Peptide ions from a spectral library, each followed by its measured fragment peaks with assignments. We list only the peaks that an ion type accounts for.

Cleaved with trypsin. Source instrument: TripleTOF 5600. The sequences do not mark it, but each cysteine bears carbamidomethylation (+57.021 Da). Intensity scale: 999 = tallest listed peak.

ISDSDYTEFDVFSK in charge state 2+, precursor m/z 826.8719
173.130 40 a2
298.137 46 b3-H2O
316.149 23 b3
381.211 183 y3
403.188 35 b4
405.122 92 internal-SDSD
480.280 110 y4
518.206 87 b5
595.314 77 y5
742.367 117 y6
764.304 52 b7-H2O
817.863 46 prec-H2O^2
853.395 35 y7-H2O
972.461 267 y8
1135.544 123 y9
1250.560 87 y10
1337.585 46 y11
1521.625 23 y13-H2O
1539.675 66 y13
1652.736 999 prec
Match probability: 99%

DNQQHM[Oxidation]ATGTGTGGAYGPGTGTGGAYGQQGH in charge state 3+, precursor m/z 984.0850
136.073 156 immonium Y
341.158 406 y3
526.242 751 y5
623.262 250 b5
644.290 782 y14^2
677.782 189 b14-H2O^2
689.308 727 y6
713.281 250 b15-H2O^2
722.296 282 b15^2
770.284 187 b6
817.366 384 y8
823.321 220 b7-H2O
832.343 345 b17^2
841.315 213 b7
874.375 548 y9
942.391 345 b8
999.390 187 b9
1032.449 999 y11
1100.423 187 b10
1133.507 312 y12
1240.477 187 b12-H2O
1258.505 158 b12
1287.553 681 y14
1344.593 576 y15
1443.612 468 b15
1606.654 586 b16
1663.669 437 b17
Match probability: 99%